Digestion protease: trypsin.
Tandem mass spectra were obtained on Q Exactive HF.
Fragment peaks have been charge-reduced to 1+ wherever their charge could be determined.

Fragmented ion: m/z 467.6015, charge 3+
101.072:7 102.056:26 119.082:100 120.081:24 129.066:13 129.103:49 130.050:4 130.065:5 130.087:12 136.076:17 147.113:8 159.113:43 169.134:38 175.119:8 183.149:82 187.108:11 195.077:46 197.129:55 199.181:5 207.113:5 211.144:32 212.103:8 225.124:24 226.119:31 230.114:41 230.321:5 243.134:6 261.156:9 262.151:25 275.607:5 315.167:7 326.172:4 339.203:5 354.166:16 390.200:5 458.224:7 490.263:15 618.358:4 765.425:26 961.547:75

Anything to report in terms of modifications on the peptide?
No reportable modification.

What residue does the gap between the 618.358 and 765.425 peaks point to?
The gap equals 147.067 and corresponds to phenylalanine (F), which has a residue mass of 147.068.

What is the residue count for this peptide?
It contains 12 residues.

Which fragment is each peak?
y1 at 175.12, y2 at 262.15, y4 at 490.26, y5 at 618.36, y6 at 765.43, y8 at 961.55, b2 at 230.11, b2-18 at 212.10, internal QPL at 339.20, immonium Q at 101.07, immonium E at 102.06, immonium F at 120.08

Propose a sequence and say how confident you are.
TQPLPVFKVESR [firm]

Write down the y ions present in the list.
y1, y2, y4, y5, y6 and y8.

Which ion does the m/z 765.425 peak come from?
m/z 765.425 represents y6, namely the last 6 residues (FKVESR), charge 1+.

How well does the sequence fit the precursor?
Taking 467.6014 as the calculated m/z, the error equals +0.2 ppm.